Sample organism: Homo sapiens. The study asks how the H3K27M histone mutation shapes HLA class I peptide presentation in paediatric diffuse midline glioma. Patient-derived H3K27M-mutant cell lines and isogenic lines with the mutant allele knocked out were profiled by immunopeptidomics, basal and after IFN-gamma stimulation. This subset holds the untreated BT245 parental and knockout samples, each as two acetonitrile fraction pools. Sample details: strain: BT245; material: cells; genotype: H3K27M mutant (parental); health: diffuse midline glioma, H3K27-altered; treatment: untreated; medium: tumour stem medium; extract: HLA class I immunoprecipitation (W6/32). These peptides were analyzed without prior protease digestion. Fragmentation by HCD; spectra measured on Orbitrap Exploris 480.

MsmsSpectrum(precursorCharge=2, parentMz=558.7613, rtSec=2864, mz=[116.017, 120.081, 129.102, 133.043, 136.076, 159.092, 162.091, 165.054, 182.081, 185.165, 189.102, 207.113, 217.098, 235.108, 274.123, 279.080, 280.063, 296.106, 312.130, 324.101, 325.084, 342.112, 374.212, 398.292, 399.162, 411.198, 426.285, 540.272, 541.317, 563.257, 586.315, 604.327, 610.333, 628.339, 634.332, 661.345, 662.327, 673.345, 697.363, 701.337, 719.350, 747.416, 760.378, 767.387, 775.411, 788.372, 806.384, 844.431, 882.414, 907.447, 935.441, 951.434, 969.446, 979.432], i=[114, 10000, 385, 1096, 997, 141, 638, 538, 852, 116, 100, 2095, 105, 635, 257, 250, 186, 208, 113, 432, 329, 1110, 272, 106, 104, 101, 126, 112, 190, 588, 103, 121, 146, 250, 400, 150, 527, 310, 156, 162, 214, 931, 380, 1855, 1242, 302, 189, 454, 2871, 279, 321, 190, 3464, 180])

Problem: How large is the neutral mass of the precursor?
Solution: Multiplying (m/z − 1.00728) by 2 gives a neutral mass of 1115.508 Da.

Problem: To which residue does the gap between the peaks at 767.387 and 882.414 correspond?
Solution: The difference is 115.027, which corresponds to aspartate (D), residue mass 115.027.

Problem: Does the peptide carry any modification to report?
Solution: Yes. Modification entry: carbamidomethylation on C8.

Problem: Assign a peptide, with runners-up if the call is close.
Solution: FSDGRVLC(+57.02)Y - 99%

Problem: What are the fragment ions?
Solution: imm. F at 120.081 | imm. C(cam) at 133.043 | imm. Y at 136.076 | y1 at 182.081 | a2 at 207.113 | b2-H2O at 217.098 | b2 at 235.108 | int(LC(+57.02)) at 274.123 | y2-H2O at 324.101 | y2 at 342.112 | int(GRVL) at 426.285 | b5 at 563.257 | a6 at 634.332 | b6 at 662.327 | a7 at 747.416 | y6 at 767.387 | b7 at 775.411 | y7 at 882.414 | a8 at 907.447 | b8 at 935.441 | y8-H2O at 951.434 | y8 at 969.446

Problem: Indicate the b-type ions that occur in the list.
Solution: b2, b5, b6, b7 and b8.